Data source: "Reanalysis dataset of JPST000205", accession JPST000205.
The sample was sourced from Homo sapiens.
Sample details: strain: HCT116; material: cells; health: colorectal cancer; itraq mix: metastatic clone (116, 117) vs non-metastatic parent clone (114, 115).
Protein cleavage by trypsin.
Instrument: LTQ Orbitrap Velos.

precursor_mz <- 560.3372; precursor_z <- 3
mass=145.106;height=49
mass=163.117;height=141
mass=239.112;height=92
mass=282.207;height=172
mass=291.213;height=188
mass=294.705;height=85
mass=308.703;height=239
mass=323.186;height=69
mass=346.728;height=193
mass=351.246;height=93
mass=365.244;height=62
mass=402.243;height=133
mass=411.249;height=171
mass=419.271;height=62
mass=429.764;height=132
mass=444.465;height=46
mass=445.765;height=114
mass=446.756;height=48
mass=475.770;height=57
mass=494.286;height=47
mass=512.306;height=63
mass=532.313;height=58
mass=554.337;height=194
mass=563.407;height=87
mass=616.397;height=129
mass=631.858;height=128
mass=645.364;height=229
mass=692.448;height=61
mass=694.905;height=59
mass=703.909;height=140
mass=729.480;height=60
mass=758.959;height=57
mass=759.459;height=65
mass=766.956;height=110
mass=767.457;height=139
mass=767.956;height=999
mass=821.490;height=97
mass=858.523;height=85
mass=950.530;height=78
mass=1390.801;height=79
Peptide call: [+144.1021]-K[+144.1021]AQIEEEK[+144.1021]K[+144.1021]
Confidence: fairly high
Modified residues: an iTRAQ 4-plex tag on the N-terminus, an iTRAQ 4-plex tag on K1, an iTRAQ 4-plex tag on K8 and an iTRAQ 4-plex tag on K9 | Chemical formula: C63[13C]12H131N17[15N]4O21 | Share of listed intensity explained: 48% | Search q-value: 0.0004 | Precursor neutral mass: 1677.990 Da
Peak annotations: b3++ 308.70; p-H2O+++ 554.34; y3++ 346.73; y1 291.21; y2++ 282.21; y4++ 411.25; y4-H2O++ 402.24; b5++ 429.76; b3 616.40; y8++ 631.86; y4 821.49; y2 563.41; b5 858.52; y5 950.53; b4++ 365.24; y3 692.45; b4 729.48; b8++ 694.91; y6++ 532.31; y5++ 475.77; b6++ 494.29